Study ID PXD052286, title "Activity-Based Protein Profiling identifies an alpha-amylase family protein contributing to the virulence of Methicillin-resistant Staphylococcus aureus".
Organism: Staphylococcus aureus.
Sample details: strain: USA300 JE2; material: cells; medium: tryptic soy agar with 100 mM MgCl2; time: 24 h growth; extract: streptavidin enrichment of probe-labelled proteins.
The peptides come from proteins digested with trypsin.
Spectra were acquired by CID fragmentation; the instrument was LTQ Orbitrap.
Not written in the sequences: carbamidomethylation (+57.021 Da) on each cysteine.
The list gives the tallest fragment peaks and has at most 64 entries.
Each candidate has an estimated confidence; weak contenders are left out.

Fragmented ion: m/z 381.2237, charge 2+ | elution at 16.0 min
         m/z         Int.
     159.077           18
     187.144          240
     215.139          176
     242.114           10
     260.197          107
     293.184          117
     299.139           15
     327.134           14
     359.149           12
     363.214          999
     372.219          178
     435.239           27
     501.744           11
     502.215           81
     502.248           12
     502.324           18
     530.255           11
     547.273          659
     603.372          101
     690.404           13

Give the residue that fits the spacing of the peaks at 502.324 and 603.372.
With a residue mass of 101.048, threonine (T) matches the gap of 101.048.

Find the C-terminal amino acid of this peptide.
Lysine (K)

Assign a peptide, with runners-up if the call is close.
ASTLEIK
How sure: 0.99
Alternatives: nothing close

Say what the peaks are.
prec-H2O^2+ at 372.219, y5-H2O^2+ at 293.184, y2 at 260.197, y5 at 603.372, y4 at 502.324, b2 at 159.077, y6 at 690.404, b5 at 502.248, b3-H2O at 242.114

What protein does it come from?
ABC superfamily ATP binding cassette transporter, ABC protein (sufC, A0A0D1IDK8), residues 2 to 8; the same sequence is also encoded elsewhere (other genes: 2).